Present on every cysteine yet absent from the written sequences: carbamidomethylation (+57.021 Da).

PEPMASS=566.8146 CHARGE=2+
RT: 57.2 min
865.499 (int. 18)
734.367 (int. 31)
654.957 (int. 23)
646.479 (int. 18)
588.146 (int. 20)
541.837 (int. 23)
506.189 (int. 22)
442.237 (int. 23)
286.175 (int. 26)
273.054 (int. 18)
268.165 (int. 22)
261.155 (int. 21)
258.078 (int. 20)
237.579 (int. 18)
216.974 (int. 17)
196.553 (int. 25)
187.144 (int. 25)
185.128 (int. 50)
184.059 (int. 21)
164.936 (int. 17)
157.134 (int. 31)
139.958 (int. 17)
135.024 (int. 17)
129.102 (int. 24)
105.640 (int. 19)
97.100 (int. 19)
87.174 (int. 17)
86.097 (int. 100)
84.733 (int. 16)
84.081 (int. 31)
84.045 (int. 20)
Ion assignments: Imm-K-NH3 84.081; Imm-L/I 86.097; y1-H2O 129.102; a2 157.134; b2 185.128; y3 261.155; b3-H2O 268.165; b3 286.175; y8 734.367
Candidate: IATLASSLDGGK, very likely, 90%
Mods: none | Precursor error: +1.0 ppm | Bond coverage: 4 of 11 | Protein match: Sodium/potassium-transporting ATPase subunit alpha (ATP1A1, A0A671YXF5) | Taxon: Sparus aurata | Precursor neutral mass: 1131.615 Da

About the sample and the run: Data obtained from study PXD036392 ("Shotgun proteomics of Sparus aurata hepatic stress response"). The sample material stems from Sparus aurata. The sample: material: liver; trial: overcrowding; time: 54 days. The proteins were cleaved with trypsin. The instrument used was Q Exactive.